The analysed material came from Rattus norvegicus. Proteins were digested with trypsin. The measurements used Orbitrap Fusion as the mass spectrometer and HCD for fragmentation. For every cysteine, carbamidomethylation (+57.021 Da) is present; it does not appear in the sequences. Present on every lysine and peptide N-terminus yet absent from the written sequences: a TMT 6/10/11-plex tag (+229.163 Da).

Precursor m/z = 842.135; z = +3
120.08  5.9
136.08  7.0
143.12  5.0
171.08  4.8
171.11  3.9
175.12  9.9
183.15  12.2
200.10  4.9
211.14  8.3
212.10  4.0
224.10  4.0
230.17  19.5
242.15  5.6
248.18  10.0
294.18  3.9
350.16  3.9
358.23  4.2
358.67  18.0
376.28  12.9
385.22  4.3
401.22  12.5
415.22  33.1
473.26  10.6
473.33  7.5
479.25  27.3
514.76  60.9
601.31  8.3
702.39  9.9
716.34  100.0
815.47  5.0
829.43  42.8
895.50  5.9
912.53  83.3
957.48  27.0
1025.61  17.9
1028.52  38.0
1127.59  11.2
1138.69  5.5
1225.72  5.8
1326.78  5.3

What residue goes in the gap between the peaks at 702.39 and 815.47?
The residue mass of leucine or isoleucine (L/I) is 113.08, which matches the gap of 113.08.

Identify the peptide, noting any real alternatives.
- QDQDIQAVATSLLPLTQANLR (confidence 99%)

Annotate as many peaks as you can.
175.12 -> y1 +R, 702.39 -> y6, 815.47 -> y7 +L, 912.53 -> y8 +P, 1025.61 -> y9 +L, 1138.69 -> y10 +L, 1225.72 -> y11 +S, 1326.78 -> y12 +T, 358.23 -> b1 +Q, 473.26 -> b2 +D, 601.31 -> b3 +Q, 716.34 -> b4 +D, 829.43 -> b5 +I, 957.48 -> b6 +Q, 1028.52 -> b7 +A, 1127.59 -> b8 +V, 385.22 -> y3-NH3, 895.50 -> y8-NH3, 143.12 -> internal AV-CO, 171.11 -> internal AV, 183.15 -> internal LP-CO, 200.10 -> internal QA, 211.14 -> internal LP, 242.15 -> internal IQ, 230.17 -> tag ion

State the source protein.
Shiftless antiviral inhibitor of ribosomal frameshifting protein homolog (Shfl, Q5RJN4), residues 73 to 93; the same sequence is also encoded elsewhere (other genes: 1).